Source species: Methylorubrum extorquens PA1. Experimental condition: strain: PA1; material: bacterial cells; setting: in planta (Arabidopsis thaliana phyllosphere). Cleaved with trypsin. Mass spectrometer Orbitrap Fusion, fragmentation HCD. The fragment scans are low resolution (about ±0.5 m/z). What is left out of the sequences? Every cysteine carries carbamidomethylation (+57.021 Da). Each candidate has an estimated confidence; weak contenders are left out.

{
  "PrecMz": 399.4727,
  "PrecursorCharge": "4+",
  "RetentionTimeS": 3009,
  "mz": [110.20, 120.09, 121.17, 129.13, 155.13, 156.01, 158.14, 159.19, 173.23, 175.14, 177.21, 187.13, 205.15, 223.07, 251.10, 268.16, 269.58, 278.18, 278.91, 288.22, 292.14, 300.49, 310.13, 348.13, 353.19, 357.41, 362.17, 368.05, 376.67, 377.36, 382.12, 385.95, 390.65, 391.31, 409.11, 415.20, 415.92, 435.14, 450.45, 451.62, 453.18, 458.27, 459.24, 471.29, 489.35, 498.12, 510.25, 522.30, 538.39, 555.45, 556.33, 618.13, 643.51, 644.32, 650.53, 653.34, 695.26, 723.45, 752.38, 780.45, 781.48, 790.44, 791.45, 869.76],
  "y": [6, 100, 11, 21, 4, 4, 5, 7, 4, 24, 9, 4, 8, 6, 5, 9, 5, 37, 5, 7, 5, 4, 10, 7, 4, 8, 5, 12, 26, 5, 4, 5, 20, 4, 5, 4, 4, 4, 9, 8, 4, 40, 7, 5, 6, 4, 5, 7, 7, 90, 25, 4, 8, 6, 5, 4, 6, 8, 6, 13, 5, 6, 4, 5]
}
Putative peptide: FGADKVGDHLPGLIR (confidence 99%)
Calculated monoisotopic mass: 1593.8627 Da | Bonds covered: 8 of 14 | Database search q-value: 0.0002 | Stretches of unproven order: F1-G2, A3-D4, K5-V6, G7-D8, H9-L10, G12-L13
Matched peaks: 110.20 (imm H); 120.09 (imm F); 158.14 (y1-NH3); 175.14 (y1); 177.21 (a2); 187.13 (b2-H2O); 205.15 (b2); 278.18 (y5 2+); 288.22 (y2); 310.13 (b9 3+ or b6 2+); 391.31 (b4); 458.27 (y4); 459.24 (y4 iso1); 489.35 (y9 2+); 538.39 (y5-NH3); 555.45 (y5); 556.33 (y5 iso1); 790.44 (b8)